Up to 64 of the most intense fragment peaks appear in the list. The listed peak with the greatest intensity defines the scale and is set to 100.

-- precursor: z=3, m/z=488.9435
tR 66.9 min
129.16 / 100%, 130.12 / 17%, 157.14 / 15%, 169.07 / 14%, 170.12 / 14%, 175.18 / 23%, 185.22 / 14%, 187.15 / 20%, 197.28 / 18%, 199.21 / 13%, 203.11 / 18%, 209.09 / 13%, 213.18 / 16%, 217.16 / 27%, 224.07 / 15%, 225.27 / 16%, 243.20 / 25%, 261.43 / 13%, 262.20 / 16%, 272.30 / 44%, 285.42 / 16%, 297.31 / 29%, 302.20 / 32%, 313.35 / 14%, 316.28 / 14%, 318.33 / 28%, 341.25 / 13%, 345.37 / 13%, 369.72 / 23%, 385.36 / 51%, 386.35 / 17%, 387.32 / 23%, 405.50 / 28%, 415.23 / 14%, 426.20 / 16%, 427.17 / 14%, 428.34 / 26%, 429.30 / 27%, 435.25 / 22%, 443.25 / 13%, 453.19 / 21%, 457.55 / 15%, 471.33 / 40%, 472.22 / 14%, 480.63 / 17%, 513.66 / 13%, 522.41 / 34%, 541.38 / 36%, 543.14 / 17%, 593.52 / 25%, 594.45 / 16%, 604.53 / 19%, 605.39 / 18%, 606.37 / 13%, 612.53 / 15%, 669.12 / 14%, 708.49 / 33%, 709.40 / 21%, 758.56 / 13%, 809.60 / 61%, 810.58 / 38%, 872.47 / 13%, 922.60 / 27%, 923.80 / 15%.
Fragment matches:
* 175.18 = y_1
* 225.27 = b_2-NH3
* 272.30 = y_2
* 297.31 = y_5²⁺
* 385.36 = y_3
* 386.35 = y_3 isotope
* 405.50 = y_7²⁺
* 522.41 = y_4
* 593.52 = y_5
* 612.53 = y_11²⁺
* 669.12 = y_12²⁺
* 708.49 = y_6
* 809.60 = y_7
* 810.58 = y_7 isotope
* 872.47 = b_8
* 922.60 = y_8
* 923.80 = y_8 isotope
Interpretation: KLSDVLTDAHLPR (high, 99%)
Mods: none | Calculated mass: 1463.8096 Da | Precursor mass error: -0.7 ppm | Protein: tRNA(Ile)-lysidine synthase (tilS, Q9RV23) | Protein's organism: Deinococcus radiodurans | Observed mass: 1463.809 Da | Order not shown by the fragments: S3-V5

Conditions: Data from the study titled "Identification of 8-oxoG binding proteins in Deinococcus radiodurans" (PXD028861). The material is from Deinococcus radiodurans R1 = ATCC 13939 = DSM 20539. The sample: strain: R1 (ATCC 13939); material: whole-cell lysate; genotype: wild type; treatment: 8-oxoG-modified RNA bait; medium: TGY; time: harvested at OD600 0.8; extract: RNA affinity pull-down eluate. Enzyme: trypsin. How were the ions fragmented? By HCD. Fragment masses are of low resolution, good to about 0.5 m/z.